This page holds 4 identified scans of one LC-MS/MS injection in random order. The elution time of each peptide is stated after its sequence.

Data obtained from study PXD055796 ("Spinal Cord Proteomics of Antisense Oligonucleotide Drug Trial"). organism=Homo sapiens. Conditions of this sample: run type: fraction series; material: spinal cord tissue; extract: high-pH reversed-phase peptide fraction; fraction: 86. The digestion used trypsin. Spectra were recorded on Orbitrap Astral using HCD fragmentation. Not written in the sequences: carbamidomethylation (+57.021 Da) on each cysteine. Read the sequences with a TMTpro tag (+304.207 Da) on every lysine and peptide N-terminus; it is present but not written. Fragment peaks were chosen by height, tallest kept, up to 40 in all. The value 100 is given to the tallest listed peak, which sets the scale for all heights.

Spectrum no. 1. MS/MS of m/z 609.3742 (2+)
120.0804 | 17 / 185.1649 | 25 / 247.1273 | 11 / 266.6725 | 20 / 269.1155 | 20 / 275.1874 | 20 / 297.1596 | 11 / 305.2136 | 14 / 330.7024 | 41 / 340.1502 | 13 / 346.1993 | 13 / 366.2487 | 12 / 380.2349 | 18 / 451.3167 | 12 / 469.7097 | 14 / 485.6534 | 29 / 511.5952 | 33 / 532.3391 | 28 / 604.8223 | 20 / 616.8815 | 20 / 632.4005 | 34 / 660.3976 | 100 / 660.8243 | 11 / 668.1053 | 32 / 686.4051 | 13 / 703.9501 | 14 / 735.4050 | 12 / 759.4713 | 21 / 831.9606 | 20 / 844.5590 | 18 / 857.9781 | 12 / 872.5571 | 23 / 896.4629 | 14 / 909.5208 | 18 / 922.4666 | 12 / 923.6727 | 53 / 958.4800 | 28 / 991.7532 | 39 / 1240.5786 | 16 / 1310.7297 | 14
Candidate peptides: {"LNQVLVDI": "95%"}
Peak identities:
247.1273 y2
305.2136 cleaved tag
346.1993 y3
532.3391 b2
632.4005 a3
660.3976 b3
686.4051 y6
759.4713 b4
844.5590 a5
872.5571 b5
Eluted at 14.0 min

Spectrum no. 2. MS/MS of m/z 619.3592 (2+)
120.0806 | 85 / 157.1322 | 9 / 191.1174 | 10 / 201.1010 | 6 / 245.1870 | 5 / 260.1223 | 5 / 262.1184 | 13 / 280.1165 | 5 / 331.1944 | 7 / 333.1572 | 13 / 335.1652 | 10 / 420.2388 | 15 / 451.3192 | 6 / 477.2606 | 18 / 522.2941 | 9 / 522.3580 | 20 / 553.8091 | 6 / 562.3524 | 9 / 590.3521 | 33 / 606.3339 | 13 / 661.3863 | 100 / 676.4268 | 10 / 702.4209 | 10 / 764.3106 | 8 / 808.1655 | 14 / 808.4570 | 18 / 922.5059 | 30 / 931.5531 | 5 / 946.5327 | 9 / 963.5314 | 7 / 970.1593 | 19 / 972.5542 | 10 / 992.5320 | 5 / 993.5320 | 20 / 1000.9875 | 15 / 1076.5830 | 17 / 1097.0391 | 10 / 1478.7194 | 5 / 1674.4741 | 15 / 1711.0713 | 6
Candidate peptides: {"DGLAFNALI": "99%"}
Peak identities:
120.0806 F immonium
245.1870 y2
262.1184 FN internal
333.1572 AFN internal
420.2388 b1
477.2606 b2
562.3524 a3
590.3521 b3
661.3863 b4
808.4570 b5
922.5059 b6
993.5320 b7
Eluted at 14.4 min

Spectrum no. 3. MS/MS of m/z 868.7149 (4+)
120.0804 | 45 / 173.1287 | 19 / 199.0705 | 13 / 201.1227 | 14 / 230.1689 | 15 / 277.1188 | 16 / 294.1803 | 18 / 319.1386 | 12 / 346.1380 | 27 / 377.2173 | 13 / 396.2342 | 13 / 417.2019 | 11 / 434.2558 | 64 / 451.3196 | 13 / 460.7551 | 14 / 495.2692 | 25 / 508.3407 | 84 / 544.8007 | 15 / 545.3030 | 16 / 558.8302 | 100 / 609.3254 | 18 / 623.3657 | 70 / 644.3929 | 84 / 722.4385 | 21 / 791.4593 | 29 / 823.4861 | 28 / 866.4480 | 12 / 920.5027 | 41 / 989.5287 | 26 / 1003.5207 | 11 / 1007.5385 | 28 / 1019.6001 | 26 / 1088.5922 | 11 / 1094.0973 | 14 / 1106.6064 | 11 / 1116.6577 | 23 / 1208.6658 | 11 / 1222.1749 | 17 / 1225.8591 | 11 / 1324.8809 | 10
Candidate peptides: {"EPLFESVTSLDSFGNLEVSPPVTVN[Deamidated]GK": "99%"}
Peak identities:
120.0804 F immonium
173.1287 VT-CO internal
201.1227 VT internal
277.1188 FE internal
294.1803 PPV internal
319.1386 FGN internal
434.2558 b1
451.3196 y1
508.3407 y2
558.8302 y8++
609.3254 PPVTVN[Deamidated] internal
623.3657 y3
644.3929 b3
722.4385 y4
791.4593 b4
823.4861 y5
920.5027 b5
989.5287 b6-H2O
1007.5385 b6
1019.6001 y7
1088.5922 b7-H2O
1106.6064 b7
1116.6577 y8
Eluted at 15.5 min

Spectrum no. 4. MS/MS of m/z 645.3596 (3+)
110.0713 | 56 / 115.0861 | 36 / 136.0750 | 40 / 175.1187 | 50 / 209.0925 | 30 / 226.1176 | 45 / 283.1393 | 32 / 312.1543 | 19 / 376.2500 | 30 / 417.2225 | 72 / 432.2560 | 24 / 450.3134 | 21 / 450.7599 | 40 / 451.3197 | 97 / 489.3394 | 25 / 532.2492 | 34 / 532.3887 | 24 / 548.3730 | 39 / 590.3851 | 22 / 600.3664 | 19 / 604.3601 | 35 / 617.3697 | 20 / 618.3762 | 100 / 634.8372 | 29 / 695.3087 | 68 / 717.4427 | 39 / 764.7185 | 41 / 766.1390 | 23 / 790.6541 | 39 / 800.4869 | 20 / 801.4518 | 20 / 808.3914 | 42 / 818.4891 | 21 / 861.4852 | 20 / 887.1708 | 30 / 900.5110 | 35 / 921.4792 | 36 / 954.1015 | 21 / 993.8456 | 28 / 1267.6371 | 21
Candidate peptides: {"ALEPQGLLLYN[Deamidated]GNAR": "99%"}
Peak identities:
136.0750 Y immonium
175.1187 y1
283.1393 PQG internal
376.2500 b1
417.2225 y4
489.3394 b2
532.2492 y5
590.3851 a3
600.3664 b3-H2O
618.3762 b3
695.3087 y6
808.3914 y7
900.5110 b6
921.4792 y8
Eluted at 10.5 min